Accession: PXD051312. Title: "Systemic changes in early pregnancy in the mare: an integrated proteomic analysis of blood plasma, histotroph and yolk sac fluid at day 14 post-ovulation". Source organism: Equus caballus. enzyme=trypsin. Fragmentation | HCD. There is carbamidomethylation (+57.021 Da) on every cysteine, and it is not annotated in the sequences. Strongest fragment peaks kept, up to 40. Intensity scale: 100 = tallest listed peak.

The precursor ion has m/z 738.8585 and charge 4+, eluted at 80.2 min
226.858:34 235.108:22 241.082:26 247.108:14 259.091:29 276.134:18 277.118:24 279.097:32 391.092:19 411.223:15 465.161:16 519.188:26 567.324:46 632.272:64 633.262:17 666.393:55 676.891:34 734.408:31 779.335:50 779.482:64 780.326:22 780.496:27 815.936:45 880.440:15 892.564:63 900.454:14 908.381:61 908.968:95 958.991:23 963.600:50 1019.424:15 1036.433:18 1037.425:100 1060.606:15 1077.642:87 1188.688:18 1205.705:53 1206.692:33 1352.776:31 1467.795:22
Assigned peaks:
ion	m/z
b(8)+	1037.425
y(15)++	908.968
y(9)+	1077.642
b(5)+	632.272
y(6)+	779.482
y(7)+	892.564
b(7)+	908.381
y(5)+	666.393
y(10)+	1205.705
b(6)+	779.335
y(8)+	963.600
y(4)+	567.324
y(13)++	815.936
y(11)++	676.891
YD internal	279.097
y(12)++	734.408
y(11)+	1352.776
EE internal	259.091
EE-H2O internal	241.082
b(4)+	519.188
FE internal	277.118
y(12)+	1467.795
N(deam)CD internal	391.092
y(10)-NH3+	1188.688
FQ internal	276.134
GEYD internal	465.161
y(9)-NH3+	1060.606
b(8)-H2O+	1019.424
y(3)+	411.223
y(14)++	880.440
y(15)-NH3++	900.454
Putative peptide: KN(deam)CDLFEEVGEYDFQNALIVRYTK (near certain, 98%)
Mods: deamidation on N2; Elemental formula: C132H198N32O43S; Mass error: +1.3 ppm; Backbone bonds with an ion: 18 of 23